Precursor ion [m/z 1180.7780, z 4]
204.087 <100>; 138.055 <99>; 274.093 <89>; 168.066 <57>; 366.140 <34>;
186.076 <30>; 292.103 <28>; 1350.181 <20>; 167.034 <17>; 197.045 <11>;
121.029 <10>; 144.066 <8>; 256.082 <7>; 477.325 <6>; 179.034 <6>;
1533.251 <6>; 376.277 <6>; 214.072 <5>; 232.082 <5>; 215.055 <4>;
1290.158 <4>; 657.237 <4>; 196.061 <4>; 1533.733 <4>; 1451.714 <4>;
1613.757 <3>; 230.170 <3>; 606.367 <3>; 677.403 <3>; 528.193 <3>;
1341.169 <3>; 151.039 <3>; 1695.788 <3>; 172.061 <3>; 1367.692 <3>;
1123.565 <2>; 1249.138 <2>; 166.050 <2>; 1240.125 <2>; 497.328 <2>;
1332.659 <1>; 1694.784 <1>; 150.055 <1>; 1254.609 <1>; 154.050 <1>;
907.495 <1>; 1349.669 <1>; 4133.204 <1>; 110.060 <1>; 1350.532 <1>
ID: [+229.1629]-GPISC[+57.0215]NATVLMSETEAETK[+229.1629] plus an N-glycan near 2223 Da; its composition is open, taking the precursor as the M+1 isotope peak (0.90)
Fragment ions: 138.055 HexNAc fragment, 144.066 HexNAc fragment, 168.066 HexNAc-2H2O, 186.076 HexNAc-H2O, 204.087 HexNAc, 230.170 intact tag, 366.140 HexHexNAc, 376.277 y1, 477.325 y2, 497.328 b3, 528.193 Hex2HexNAc, 606.367 y3, 677.403 y4, 907.495 y6, 1123.565 y8, 1254.609 y9, 1349.669 y10-18, 1350.181 Y1(2+), 1367.692 y10, 1451.714 Y2(2+), 1613.757 Y4(2+), 1694.784 Y5(2+)

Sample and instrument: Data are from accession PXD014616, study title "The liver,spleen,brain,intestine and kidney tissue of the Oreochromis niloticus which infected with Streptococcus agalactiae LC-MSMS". The sample material stems from Oreochromis niloticus niloticus. Conditions of this sample: fraction: 5. The digesting enzyme was trypsin. Data were collected with HCD fragmentation on Q Exactive.